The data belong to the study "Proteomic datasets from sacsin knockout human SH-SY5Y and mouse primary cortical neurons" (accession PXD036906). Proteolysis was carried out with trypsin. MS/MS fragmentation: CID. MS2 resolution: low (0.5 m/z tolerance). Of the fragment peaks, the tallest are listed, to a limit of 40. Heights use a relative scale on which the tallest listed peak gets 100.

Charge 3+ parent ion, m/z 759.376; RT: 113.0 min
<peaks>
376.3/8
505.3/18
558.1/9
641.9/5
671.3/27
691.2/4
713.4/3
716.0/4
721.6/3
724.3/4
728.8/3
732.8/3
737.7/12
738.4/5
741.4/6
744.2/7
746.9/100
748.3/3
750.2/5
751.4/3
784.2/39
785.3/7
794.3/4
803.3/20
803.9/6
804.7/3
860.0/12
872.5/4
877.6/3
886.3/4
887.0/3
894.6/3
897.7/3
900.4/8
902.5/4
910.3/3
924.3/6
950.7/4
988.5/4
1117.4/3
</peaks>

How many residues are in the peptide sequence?
Number of residues: 19.

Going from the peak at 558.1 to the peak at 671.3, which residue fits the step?
The gap equals 113.2 and corresponds to leucine or isoleucine (L/I), which has a residue mass of 113.1.

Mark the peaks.
y1 376.3 | y2 505.3 | b5 558.1 | y10(2+) 641.9 | b6 671.3 | y12(2+) 746.9 | b7 784.2 | b7 M+1 785.3 | y13(2+) 803.3 | y14(2+) 860.0

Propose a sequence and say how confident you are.
[Acetyl]-AEGEELLPLSTSGGDSWEK[TMT6plex], probability 0.99

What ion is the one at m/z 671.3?
The ion at m/z 671.3 is b6, corresponding to the first 6 residues (AEGEEL), charge 1+.